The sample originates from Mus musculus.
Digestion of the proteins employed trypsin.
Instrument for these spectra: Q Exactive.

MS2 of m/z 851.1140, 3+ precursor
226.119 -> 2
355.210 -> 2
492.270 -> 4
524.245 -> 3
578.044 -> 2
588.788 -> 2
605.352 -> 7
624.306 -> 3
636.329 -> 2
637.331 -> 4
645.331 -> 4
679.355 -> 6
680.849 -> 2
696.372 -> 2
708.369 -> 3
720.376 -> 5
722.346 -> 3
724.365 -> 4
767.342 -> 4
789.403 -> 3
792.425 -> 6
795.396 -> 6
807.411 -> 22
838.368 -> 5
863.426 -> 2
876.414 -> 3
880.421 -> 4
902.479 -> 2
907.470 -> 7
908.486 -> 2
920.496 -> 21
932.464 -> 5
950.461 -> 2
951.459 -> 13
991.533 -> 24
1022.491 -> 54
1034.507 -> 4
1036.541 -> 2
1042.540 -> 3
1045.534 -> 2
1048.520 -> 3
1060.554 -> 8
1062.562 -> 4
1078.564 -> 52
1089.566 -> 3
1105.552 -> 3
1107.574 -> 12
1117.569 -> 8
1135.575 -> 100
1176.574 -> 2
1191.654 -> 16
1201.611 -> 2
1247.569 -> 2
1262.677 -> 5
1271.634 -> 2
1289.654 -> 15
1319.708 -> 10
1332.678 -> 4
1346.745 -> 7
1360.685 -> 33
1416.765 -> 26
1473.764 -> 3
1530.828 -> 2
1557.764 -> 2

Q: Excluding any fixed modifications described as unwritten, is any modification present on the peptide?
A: No, none.

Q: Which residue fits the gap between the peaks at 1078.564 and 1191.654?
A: The gap comes to 113.090. The residue that fits is leucine or isoleucine (L/I), residue mass 113.084.

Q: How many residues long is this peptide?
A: 26 residues.

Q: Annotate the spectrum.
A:
355.210,y3
492.270,y4
605.352,y5
720.376,y6
807.411,y7
920.496,y8
991.533,y9
1078.564,y10
1191.654,y11
1262.677,y12
1319.708,y13
1416.765,y14
679.355,b8
792.425,b9
907.470,b10
1022.491,b11
1135.575,b12
1289.654,b14
645.331,b14++
1360.685,b15
680.849,b15++
1473.764,b16
789.403,y7-H2O
902.479,y8-H2O
1060.554,y10-H2O
1117.569,b12-H2O
1271.634,b14-H2O
636.329,b14-H2O++
1107.574,a12
226.119,int(PGA)

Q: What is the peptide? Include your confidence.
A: ALASAAGHLDDLPGALSALSDLHAHK (almost certain)